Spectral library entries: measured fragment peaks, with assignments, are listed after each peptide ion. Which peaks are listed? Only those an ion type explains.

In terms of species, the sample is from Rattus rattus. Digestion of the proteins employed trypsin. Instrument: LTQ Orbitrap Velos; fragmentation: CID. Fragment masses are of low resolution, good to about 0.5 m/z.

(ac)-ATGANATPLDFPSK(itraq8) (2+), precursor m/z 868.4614
m/z = 254.23 | rel_int = 16 | ion = b3-H2O
m/z = 272.21 | rel_int = 6 | ion = b3
m/z = 343.31 | rel_int = 6 | ion = b4
m/z = 451.40 | rel_int = 7 | ion = y1
m/z = 510.35 | rel_int = 10 | ion = b6-H2O
m/z = 528.24 | rel_int = 28 | ion = b6
m/z = 529.15 | rel_int = 4 | ion = b6 iso1
m/z = 601.37 | rel_int = 7 | ion = a7
m/z = 611.44 | rel_int = 7 | ion = b7-H2O
m/z = 612.34 | rel_int = 9 | ion = b7-NH3
m/z = 629.29 | rel_int = 66 | ion = b7
m/z = 630.21 | rel_int = 6 | ion = b7 iso1
m/z = 635.45 | rel_int = 41 | ion = y3
m/z = 636.54 | rel_int = 6 | ion = y3 iso1
m/z = 782.58 | rel_int = 27 | ion = y4
m/z = 783.63 | rel_int = 8 | ion = y4 iso1
m/z = 897.68 | rel_int = 6 | ion = y5
m/z = 1010.72 | rel_int = 8 | ion = y6
m/z = 1084.57 | rel_int = 4 | ion = b11-NH3
m/z = 1101.55 | rel_int = 12 | ion = b11
m/z = 1102.71 | rel_int = 4 | ion = b11 iso1
m/z = 1107.72 | rel_int = 100 | ion = y7
m/z = 1108.71 | rel_int = 30 | ion = y7 iso1
m/z = 1208.76 | rel_int = 15 | ion = y8
m/z = 1209.80 | rel_int = 6 | ion = y8 iso1
How sure: 99%

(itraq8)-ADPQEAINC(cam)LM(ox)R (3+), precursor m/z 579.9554
m/z = 322.24 | rel_int = 10 | ion = y2
m/z = 355.34 | rel_int = 20 | ion = y5^2+
m/z = 376.34 | rel_int = 11 | ion = b1
m/z = 411.95 | rel_int = 7 | ion = y6^2+
m/z = 423.40 | rel_int = 63 | ion = b5^2+
m/z = 435.33 | rel_int = 10 | ion = y3
m/z = 447.47 | rel_int = 6 | ion = y7^2+
m/z = 458.89 | rel_int = 62 | ion = b6^2+
m/z = 491.32 | rel_int = 56 | ion = b2
m/z = 492.34 | rel_int = 8 | ion = b2 iso1
m/z = 511.88 | rel_int = 5 | ion = y8^2+
m/z = 515.44 | rel_int = 19 | ion = b7^2+
m/z = 595.25 | rel_int = 20 | ion = y4
m/z = 596.29 | rel_int = 5 | ion = y4 iso1
m/z = 615.59 | rel_int = 8 | ion = y10-H2O^2+
m/z = 624.51 | rel_int = 12 | ion = y10^2+
m/z = 652.53 | rel_int = 21 | ion = b9^2+
m/z = 692.37 | rel_int = 7 | ion = y5-NH3
m/z = 709.36 | rel_int = 100 | ion = y5
m/z = 710.34 | rel_int = 28 | ion = y5 iso1
m/z = 716.46 | rel_int = 14 | ion = b4
m/z = 717.54 | rel_int = 6 | ion = b4 iso1
m/z = 822.46 | rel_int = 25 | ion = y6
m/z = 823.46 | rel_int = 8 | ion = y6 iso1
m/z = 845.50 | rel_int = 13 | ion = b5
m/z = 846.47 | rel_int = 5 | ion = b5 iso1
m/z = 893.50 | rel_int = 11 | ion = y7
m/z = 894.51 | rel_int = 5 | ion = y7 iso1
m/z = 916.54 | rel_int = 38 | ion = b6
m/z = 917.54 | rel_int = 12 | ion = b6 iso1
m/z = 1022.52 | rel_int = 5 | ion = y8
m/z = 1029.56 | rel_int = 10 | ion = b7
How sure: 99%

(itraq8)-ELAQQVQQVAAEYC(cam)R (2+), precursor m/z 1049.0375
m/z = 434.28 | rel_int = 71 | ion = b1
m/z = 435.30 | rel_int = 15 | ion = b1 iso1
m/z = 498.22 | rel_int = 43 | ion = y3
m/z = 519.30 | rel_int = 13 | ion = a2
m/z = 547.35 | rel_int = 49 | ion = b2
m/z = 618.40 | rel_int = 47 | ion = b3
m/z = 627.29 | rel_int = 31 | ion = y4
m/z = 698.36 | rel_int = 50 | ion = y5
m/z = 699.38 | rel_int = 15 | ion = y5 iso1
m/z = 746.51 | rel_int = 46 | ion = b4
m/z = 747.53 | rel_int = 15 | ion = b4 iso1
m/z = 769.44 | rel_int = 100 | ion = y6
m/z = 770.43 | rel_int = 34 | ion = y6 iso1
m/z = 868.49 | rel_int = 49 | ion = y7
m/z = 869.50 | rel_int = 22 | ion = y7 iso1
m/z = 874.58 | rel_int = 83 | ion = b5
m/z = 875.60 | rel_int = 33 | ion = b5 iso1
m/z = 973.64 | rel_int = 64 | ion = b6
m/z = 974.66 | rel_int = 22 | ion = b6 iso1
m/z = 996.48 | rel_int = 51 | ion = y8
m/z = 997.58 | rel_int = 19 | ion = y8 iso1
m/z = 1101.67 | rel_int = 33 | ion = b7
m/z = 1124.57 | rel_int = 71 | ion = y9
m/z = 1125.57 | rel_int = 45 | ion = y9 iso1
m/z = 1223.58 | rel_int = 77 | ion = y10
m/z = 1224.62 | rel_int = 46 | ion = y10 iso1
m/z = 1229.70 | rel_int = 45 | ion = b8
m/z = 1230.65 | rel_int = 22 | ion = b8 iso1
m/z = 1328.74 | rel_int = 57 | ion = b9
m/z = 1329.79 | rel_int = 32 | ion = b9 iso1
m/z = 1334.70 | rel_int = 18 | ion = y11-NH3
m/z = 1335.71 | rel_int = 15 | ion = y11-NH3 iso1
m/z = 1351.64 | rel_int = 47 | ion = y11
m/z = 1352.63 | rel_int = 34 | ion = y11 iso1
m/z = 1399.76 | rel_int = 24 | ion = b10
m/z = 1400.80 | rel_int = 24 | ion = b10 iso1
m/z = 1462.68 | rel_int = 25 | ion = y12-NH3
m/z = 1463.70 | rel_int = 19 | ion = y12-NH3 iso1
m/z = 1470.79 | rel_int = 15 | ion = b11
m/z = 1479.73 | rel_int = 53 | ion = y12
m/z = 1480.69 | rel_int = 31 | ion = y12 iso1
m/z = 1550.73 | rel_int = 74 | ion = y13
m/z = 1551.72 | rel_int = 51 | ion = y13 iso1
m/z = 1599.79 | rel_int = 29 | ion = b12
m/z = 1600.80 | rel_int = 18 | ion = b12 iso1
m/z = 1663.80 | rel_int = 77 | ion = y14
m/z = 1664.79 | rel_int = 66 | ion = y14 iso1
How sure: 99%

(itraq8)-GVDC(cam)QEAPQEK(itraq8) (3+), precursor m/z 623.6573
m/z = 362.36 | rel_int = 2 | ion = b1
m/z = 403.46 | rel_int = 100 | ion = y4^2+
m/z = 438.98 | rel_int = 18 | ion = y5^2+
m/z = 451.40 | rel_int = 19 | ion = y1
m/z = 452.36 | rel_int = 2 | ion = y1 iso1
m/z = 461.38 | rel_int = 20 | ion = b2
m/z = 462.40 | rel_int = 2 | ion = b2 iso1
m/z = 497.25 | rel_int = 46 | ion = b6^2+
m/z = 532.95 | rel_int = 22 | ion = b7^2+
m/z = 576.37 | rel_int = 7 | ion = b3
m/z = 580.41 | rel_int = 18 | ion = y2
m/z = 691.49 | rel_int = 4 | ion = y3-NH3
m/z = 708.52 | rel_int = 6 | ion = y3
m/z = 710.06 | rel_int = 11 | ion = b10^2+
m/z = 736.42 | rel_int = 6 | ion = b4
m/z = 787.55 | rel_int = 3 | ion = y4-H2O
m/z = 805.59 | rel_int = 70 | ion = y4
m/z = 806.57 | rel_int = 18 | ion = y4 iso1
m/z = 864.50 | rel_int = 5 | ion = b5
m/z = 876.61 | rel_int = 7 | ion = y5
m/z = 877.60 | rel_int = 2 | ion = y5 iso1
m/z = 993.54 | rel_int = 13 | ion = b6
m/z = 994.54 | rel_int = 4 | ion = b6 iso1
m/z = 1064.57 | rel_int = 50 | ion = b7
m/z = 1065.56 | rel_int = 21 | ion = b7 iso1
How sure: 99%